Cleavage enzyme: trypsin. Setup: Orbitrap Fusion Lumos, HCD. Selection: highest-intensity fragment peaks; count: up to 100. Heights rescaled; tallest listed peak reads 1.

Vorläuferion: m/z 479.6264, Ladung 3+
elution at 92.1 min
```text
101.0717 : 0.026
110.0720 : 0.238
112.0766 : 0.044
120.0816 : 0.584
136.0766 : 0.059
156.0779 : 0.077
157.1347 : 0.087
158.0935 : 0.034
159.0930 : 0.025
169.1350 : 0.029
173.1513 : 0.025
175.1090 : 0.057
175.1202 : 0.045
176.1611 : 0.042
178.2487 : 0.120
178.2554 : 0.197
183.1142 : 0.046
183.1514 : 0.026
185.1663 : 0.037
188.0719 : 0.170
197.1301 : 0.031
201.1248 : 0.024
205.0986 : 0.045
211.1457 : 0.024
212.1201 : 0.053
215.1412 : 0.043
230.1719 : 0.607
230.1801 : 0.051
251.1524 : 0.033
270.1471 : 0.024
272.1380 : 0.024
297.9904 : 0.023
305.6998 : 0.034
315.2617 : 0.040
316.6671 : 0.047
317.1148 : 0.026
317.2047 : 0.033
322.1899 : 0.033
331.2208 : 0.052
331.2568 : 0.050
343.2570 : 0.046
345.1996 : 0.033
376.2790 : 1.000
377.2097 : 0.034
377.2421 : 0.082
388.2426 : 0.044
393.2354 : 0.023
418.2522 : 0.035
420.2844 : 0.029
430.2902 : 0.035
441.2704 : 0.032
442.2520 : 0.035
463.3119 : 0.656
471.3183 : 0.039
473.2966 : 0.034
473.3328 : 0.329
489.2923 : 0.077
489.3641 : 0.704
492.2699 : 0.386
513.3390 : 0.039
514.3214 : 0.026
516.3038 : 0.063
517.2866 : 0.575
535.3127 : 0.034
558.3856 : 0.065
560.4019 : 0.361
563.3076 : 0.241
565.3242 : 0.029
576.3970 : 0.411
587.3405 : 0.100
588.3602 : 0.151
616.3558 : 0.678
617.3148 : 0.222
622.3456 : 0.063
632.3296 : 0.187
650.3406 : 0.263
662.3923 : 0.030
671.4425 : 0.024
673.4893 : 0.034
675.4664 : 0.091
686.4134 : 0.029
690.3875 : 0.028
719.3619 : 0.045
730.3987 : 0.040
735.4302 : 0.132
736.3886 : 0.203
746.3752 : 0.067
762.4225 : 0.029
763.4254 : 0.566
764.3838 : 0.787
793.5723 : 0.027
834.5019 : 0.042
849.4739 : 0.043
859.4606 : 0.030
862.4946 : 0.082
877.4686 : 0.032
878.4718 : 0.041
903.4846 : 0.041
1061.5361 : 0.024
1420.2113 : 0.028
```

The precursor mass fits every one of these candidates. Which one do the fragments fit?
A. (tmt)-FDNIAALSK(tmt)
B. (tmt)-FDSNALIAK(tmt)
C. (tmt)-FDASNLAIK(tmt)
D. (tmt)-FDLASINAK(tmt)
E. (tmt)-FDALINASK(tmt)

Choose C, (tmt)-FDASNLAIK(tmt). Count the b and y ions that match: 6 for A, 8 for B, 10 for C, 5 for D and 6 for E.

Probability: 0.99
Annotation:
376.2790,y1 +K(tmt)
489.3641,y2 +I
560.4019,y3 +A
673.4893,y4 +L
377.2421,b1 +(tmt)-F
492.2699,b2 +D
563.3076,b3 +A
650.3406,b4 +S
764.3838,b5 +N
877.4686,b6 +L
632.3296,b4-H2O
746.3752,b5-H2O
859.4606,b6-H2O
535.3127,a3
622.3456,a4
736.3886,a5
849.4739,a6
120.0816,Imm-F
230.1719,whole tag